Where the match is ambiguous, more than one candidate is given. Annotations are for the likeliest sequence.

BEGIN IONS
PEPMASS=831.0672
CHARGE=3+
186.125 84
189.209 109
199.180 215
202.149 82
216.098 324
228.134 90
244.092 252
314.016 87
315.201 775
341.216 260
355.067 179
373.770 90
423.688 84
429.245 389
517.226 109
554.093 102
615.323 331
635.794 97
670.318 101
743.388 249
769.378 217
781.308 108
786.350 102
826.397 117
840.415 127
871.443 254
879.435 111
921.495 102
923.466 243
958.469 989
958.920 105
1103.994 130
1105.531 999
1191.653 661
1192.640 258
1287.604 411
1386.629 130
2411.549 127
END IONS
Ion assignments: y3 +PAK 315.201, y4 +N 429.245, y5 +W 615.323, y6 +Q 743.388, y7 +Q 871.443, y8 +S 958.469, y9 +F 1105.531, y14++ 826.397, b8 670.318, b9 +V 769.378, b10 +A 840.415, b14 1287.604, b15 +V 1386.629, b11-H2O 923.466, SQ internal 216.098, GLG internal 228.134, DQ internal 244.092
Proposed peptide: AAGLGDQGVATSSD[+57.0215]VFSQQWNPAK [less likely]
Neutral mass: 2490.180 Da

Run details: This one is from Flavobacterium johnsoniae. Digestion of the proteins employed trypsin. Instrument of acquisition: Q Exactive Plus. Charge deconvolution was applied to those fragments whose charge was readable.